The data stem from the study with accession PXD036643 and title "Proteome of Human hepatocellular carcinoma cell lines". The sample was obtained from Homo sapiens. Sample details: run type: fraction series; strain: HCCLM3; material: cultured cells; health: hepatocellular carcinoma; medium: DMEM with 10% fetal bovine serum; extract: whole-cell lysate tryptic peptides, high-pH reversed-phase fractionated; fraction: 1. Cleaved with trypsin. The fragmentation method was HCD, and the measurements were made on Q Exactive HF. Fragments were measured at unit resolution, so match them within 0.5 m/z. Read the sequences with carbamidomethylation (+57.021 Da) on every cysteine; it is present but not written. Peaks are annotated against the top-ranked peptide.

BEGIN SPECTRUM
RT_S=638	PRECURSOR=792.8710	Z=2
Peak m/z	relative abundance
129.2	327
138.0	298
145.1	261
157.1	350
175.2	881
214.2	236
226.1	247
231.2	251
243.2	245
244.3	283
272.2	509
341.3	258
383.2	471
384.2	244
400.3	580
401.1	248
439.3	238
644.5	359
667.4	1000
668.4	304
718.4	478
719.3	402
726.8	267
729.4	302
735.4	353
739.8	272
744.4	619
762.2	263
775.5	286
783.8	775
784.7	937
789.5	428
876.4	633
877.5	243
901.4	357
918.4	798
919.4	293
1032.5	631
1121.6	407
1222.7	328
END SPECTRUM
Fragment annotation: 175.2: y1 +R | 667.4: y7 | 214.2: b2 +RG | 400.3: b4 +GE | 918.4: b10 | 1032.5: b12 +GG | 157.1: y1-H2O | 244.3: y2-H2O | 341.3: y3-H2O | 439.3: y4-NH3 | 383.2: b4-NH3 | 901.4: b10-NH3 | 129.2: a1 | 243.2: a3 | 775.5: a9 | 783.8: parent-H2O^2+ | 668.4: y7 iso1 | 919.4: b10 iso1
Match: RGGEASGTSDGGPPPSR
Est. probability: 0.90
Formula: C62H101N23O26; Theoretical neutral mass: 1583.7288 Da; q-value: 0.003; Protein match: Segment polarity protein dishevelled homolog DVL-2 (DVL2, O14641); Residues: 633-649; Species: Homo sapiens; Measured neutral mass: 1583.727 Da; Residues whose order the peaks leave open: R1-G2, G3-E4, A5-D10, P13-S16